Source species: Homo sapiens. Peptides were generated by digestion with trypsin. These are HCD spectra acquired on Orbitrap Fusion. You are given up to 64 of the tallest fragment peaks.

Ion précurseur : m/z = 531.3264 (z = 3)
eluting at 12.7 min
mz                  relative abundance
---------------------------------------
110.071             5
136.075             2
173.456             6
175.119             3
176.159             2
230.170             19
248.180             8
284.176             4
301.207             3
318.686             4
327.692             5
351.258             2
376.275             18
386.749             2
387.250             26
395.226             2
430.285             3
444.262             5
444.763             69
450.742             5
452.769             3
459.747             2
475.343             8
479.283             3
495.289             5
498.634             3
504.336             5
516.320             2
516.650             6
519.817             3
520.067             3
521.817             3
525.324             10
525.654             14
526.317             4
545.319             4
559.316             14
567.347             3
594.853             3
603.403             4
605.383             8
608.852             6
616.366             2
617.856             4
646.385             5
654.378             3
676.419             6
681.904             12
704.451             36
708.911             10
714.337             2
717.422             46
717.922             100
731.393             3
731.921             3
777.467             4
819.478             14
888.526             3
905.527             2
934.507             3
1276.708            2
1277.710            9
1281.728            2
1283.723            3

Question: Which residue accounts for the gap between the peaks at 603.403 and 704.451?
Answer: Between the peaks lies a gap of 101.048, matching threonine (T), for which the residue mass is 101.048.

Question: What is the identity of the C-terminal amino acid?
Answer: K = lysine.

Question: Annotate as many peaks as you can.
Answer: 376.275 y1; 475.343 y2; 603.403 y3; 704.451 y4; 819.478 y5; 934.507 y6; 646.385 y7(2+); 301.207 b1; 387.250 b3(2+); 888.526 b4; 444.763 b4(2+); 495.289 b5(2+); 559.316 b6(2+); 608.852 b7(2+); 525.324 precursor-H2O(3+); 525.654 precursor-NH3(3+); 230.170 cleaved tag

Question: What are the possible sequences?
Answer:
- [TMT6plex]-AK[TMT6plex]DDTQVK[TMT6plex] [near certain, 99%]

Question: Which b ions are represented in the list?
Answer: b1, b3, b4, b5, b6 and b7.

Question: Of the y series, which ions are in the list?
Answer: y1, y2, y3, y4, y5, y6 and y7.

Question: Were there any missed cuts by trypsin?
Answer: Yes, 1: after K2.

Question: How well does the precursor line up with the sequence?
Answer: The m/z should be 531.3256 in theory, so the error is +1.5 ppm.